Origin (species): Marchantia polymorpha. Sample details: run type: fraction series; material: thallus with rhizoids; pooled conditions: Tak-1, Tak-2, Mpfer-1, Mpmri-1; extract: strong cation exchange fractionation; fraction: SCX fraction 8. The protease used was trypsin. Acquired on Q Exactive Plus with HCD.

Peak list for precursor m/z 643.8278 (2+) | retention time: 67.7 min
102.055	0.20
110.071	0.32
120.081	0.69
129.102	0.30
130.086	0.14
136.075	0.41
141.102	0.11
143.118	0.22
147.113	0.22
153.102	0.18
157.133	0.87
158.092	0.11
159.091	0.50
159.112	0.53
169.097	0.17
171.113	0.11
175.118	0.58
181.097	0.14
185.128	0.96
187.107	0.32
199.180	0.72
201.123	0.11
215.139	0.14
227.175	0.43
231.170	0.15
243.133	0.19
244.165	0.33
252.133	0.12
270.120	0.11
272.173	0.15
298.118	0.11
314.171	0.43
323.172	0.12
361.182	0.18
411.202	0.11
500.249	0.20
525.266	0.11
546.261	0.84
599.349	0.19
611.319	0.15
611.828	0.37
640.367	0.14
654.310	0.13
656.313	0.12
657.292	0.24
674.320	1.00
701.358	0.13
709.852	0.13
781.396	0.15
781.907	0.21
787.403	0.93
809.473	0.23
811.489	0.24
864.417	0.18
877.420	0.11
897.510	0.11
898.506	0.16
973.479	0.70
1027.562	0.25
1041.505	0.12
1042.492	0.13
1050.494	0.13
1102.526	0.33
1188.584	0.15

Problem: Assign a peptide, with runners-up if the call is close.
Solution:
1. ALEWLQGQGER (secure)

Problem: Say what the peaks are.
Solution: y1 175.118; y3 361.182; y5 546.261; y6 674.320; y7 787.403; y8 973.479; y9 1102.526; b2 185.128; b3 314.171; b4 500.249; y1-NH3 158.092; y6-H2O 656.313; y6-NH3 657.292; a2 157.133; int(LE-CO) 215.139; int(LE) 243.133; Imm-E 102.055; Imm-W 159.091

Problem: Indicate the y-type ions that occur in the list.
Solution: y1, y3, y5, y6, y7, y8 and y9.

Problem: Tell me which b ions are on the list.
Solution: b2, b3 and b4.